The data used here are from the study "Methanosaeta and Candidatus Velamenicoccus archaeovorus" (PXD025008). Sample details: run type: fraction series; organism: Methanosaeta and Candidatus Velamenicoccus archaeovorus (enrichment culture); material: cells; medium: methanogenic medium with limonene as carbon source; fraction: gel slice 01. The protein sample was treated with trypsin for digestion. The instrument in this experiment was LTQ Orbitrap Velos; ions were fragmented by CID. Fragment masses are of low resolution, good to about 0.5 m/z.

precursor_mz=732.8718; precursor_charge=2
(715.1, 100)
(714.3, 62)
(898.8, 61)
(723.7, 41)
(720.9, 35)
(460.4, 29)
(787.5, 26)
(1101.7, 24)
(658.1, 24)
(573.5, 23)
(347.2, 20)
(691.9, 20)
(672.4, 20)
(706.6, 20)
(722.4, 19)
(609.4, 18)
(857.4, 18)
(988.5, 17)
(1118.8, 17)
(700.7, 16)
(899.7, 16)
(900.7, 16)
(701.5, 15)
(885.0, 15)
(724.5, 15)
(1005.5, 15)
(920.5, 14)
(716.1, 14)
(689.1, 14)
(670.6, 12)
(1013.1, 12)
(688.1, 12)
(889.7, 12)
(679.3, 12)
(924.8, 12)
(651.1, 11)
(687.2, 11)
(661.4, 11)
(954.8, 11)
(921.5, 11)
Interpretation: M[Oxidation]TDSNLDVLLATR
Chance of being right: 99%
Modifications: oxidation on M1; Chemical formula: C60H105N17O23S; Calculated monoisotopic mass: 1463.7290 Da; Explained intensity: 26%; Residues whose order the peaks leave open: M1-D3, S4-L6, A11-R13
Interpreted peaks:
(715.1, 100) [?]
(714.3, 62) [?]
(898.8, 61) [?]
(723.7, 41) [prec-H2O²⁺]
(720.9, 35) [?]
(460.4, 29) [y4]
(787.5, 26) [y7]
(1101.7, 24) [y10]
(658.1, 24) [?]
(573.5, 23) [y5]
(347.2, 20) [y3]
(691.9, 20) [?]
(672.4, 20) [y6]
(706.6, 20) [?]
(722.4, 19) [?]
(609.4, 18) [?]
(857.4, 18) [?]
(988.5, 17) [b9-NH3]
(1118.8, 17) [?]
(700.7, 16) [?]
(899.7, 16) [?]
(900.7, 16) [?]
(701.5, 15) [?]
(885.0, 15) [?]
(724.5, 15) [?]
(1005.5, 15) [b9]
(920.5, 14) [?]
(716.1, 14) [?]
(689.1, 14) [?]
(670.6, 12) [?]
(1013.1, 12) [?]
(688.1, 12) [?]
(889.7, 12) [?]
(679.3, 12) [?]
(924.8, 12) [?]
(651.1, 11) [?]
(687.2, 11) [?]
(661.4, 11) [b6-NH3]
(954.8, 11) [?]
(921.5, 11) [?]